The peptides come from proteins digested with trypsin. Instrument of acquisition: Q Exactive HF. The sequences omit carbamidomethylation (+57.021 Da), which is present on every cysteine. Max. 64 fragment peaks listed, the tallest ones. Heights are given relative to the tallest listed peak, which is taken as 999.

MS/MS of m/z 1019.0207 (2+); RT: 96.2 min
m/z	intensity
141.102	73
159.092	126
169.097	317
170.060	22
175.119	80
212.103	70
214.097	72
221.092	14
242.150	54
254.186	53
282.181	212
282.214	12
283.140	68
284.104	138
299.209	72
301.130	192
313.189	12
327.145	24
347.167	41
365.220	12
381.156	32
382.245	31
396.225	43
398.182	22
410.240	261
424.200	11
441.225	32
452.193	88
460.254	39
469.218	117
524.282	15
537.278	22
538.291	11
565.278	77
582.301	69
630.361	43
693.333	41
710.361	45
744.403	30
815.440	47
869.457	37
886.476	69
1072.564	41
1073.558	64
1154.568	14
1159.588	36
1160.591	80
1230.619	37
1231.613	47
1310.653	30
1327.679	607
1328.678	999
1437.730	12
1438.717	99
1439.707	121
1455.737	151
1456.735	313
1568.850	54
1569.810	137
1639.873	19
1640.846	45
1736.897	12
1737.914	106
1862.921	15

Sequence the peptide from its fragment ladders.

Precursor m/z = 1019.0207, charge = 2+, neutral mass = 2036.027 Da.

In the y series, reading runs from the C-terminus and begins at water plus a proton (19.018):
y1 175.119: +156.101 = R
y3 347.167: +172.048 = maybe D + G; order not shown
y4 460.254: +113.087 = L/I
y6 630.361: +170.107 = maybe A + V, or G + L/I; order not shown
y7 744.403: +114.042 = N
y8 815.440: +71.037 = A
y9 886.476: +71.036 = A
y10 1072.564: +186.088 = W
y11 1159.588: +87.024 = S
y12 1230.619: +71.031 = A
y13 1327.679: +97.060 = P
y14 1455.737: +128.058 = Q
y16 1639.873: +184.136 = maybe A + L/I; order not shown
Gap from the last y ion to MH+: 397.16 = residues left unassigned

b ladder from the N-terminus, baseline proton = 1.007:
b2 301.130: +300.123 = maybe H + Y, or N + W; order not shown
b3 398.182: +97.052 = P
b4 469.218: +71.036 = A
b5 582.301: +113.083 = L/I
b6 710.361: +128.060 = Q
b ion 1862.921: +1152.560 = residues left unassigned
Mass difference, last b ion to MH+ minus H2O: 156.10 = R

Combined: [300.123]PALQPASWAAN[170.107]L[172.048]R. These steps give only the mass of each gap. L = Leu or Ile.

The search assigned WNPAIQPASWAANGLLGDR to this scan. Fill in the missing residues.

- WN: calculated 300.122, observed 300.123
- GL: calculated 170.106, observed 170.107
- GD: calculated 172.048, observed 172.048
Peptide mass: 2036.023 Da (calculated).

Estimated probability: 99%
Assigned peaks: 141.102 -> int. PA-CO, 159.092 -> immonium W, 169.097 -> int. PA, 175.119 -> y1, 212.103 -> int. NP, 242.150 -> int. IQ, 282.181 -> int. PAI, 283.140 -> int. NPA, 284.104 -> b2-NH3, 301.130 -> b2, 313.189 -> int. AIQ, 347.167 -> y3, 381.156 -> b3-NH3, 396.225 -> int. NPAI, 398.182 -> b3, 410.240 -> int. PAIQ, 441.225 -> a4, 452.193 -> b4-NH3, 460.254 -> y4, 469.218 -> b4, 565.278 -> b5-NH3, 582.301 -> b5, 630.361 -> y6, 693.333 -> b6-NH3, 710.361 -> b6, 744.403 -> y7, 815.440 -> y8, 869.457 -> y9-NH3, 886.476 -> y9, 1072.564 -> y10, 1159.588 -> y11, 1230.619 -> y12, 1231.613 -> y12 isotope, 1310.653 -> y13-NH3, 1327.679 -> y13, 1437.730 -> y14-H2O, 1438.717 -> y14-NH3, 1455.737 -> y14, 1639.873 -> y16, 1736.897 -> y17, 1862.921 -> b18